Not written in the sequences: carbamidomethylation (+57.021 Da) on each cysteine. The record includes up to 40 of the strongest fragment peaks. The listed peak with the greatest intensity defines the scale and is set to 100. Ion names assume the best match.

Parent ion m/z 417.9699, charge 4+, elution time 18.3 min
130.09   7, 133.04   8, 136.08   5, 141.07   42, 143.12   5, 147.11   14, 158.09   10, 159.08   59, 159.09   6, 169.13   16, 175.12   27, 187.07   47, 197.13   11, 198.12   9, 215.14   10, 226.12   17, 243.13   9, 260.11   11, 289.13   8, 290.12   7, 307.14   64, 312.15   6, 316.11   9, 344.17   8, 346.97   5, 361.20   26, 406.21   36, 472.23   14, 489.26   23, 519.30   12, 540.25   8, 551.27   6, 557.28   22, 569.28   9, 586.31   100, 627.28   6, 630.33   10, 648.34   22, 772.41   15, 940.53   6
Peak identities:
- 158.09: y1-NH3
- 159.09: imm. W
- 175.12: y1
- 312.15: PVD internal
- 344.17: y2-NH3
- 361.20: y2
- 472.23: y3-NH3
- 489.26: y3
- 540.25: b4-NH3
- 557.28: b4
- 569.28: y4-NH3
- 586.31: y4
- 627.28: b5-NH3
- 772.41: b6
ID: RREDSKPVDPQWR [99%]
Modifications: none; Theoretical neutral mass: 1667.8492 Da; Precursor mass error: +0.8 ppm; Share of listed intensity explained: 38%; Backbone bonds with an ion: 6 of 12; Neutral mass: 1667.850 Da

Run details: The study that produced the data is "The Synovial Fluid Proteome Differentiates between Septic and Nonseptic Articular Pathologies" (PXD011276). The analysed material came from Equus caballus. Peptides were produced with trypsin as the protease. Mass spectrometer: Q Exactive.